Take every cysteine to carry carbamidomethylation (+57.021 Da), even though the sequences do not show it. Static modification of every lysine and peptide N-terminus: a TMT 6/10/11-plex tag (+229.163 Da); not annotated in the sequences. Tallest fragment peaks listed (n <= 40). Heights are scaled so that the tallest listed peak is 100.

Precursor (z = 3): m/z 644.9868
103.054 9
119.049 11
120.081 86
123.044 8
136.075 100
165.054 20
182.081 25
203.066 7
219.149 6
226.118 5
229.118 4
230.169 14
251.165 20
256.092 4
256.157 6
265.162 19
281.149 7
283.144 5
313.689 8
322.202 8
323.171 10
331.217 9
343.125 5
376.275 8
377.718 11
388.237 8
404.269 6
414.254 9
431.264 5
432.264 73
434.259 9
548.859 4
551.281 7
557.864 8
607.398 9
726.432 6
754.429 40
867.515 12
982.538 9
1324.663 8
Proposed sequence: TTPPQLDSDGTYFVY (0.99)
Monoisotopic mass: 1931.9356 Da
Mass error: +1.6 ppm
Bonds covered: 7 of 14
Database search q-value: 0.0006
Ion assignments: 182.081: y1 | 281.149: y2 | 331.217: b1 | 432.264: b2 | 754.429: b5 | 867.515: b6 | 982.538: b7 | 414.254: b2-H2O | 1324.663: b11-H2O | 404.269: a2 | 726.432: a5 | 203.066: int DS | 226.118: int PQ | 229.118: int LD | 323.171: int PPQ | 551.281: int PPQLD | 120.081: immonium F | 136.075: immonium Y | 230.169: tag ion

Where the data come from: The analysed material came from Felis catus. Recorded for this sample: material: serum. Proteins were digested with trypsin. Spectrometer: Q Exactive.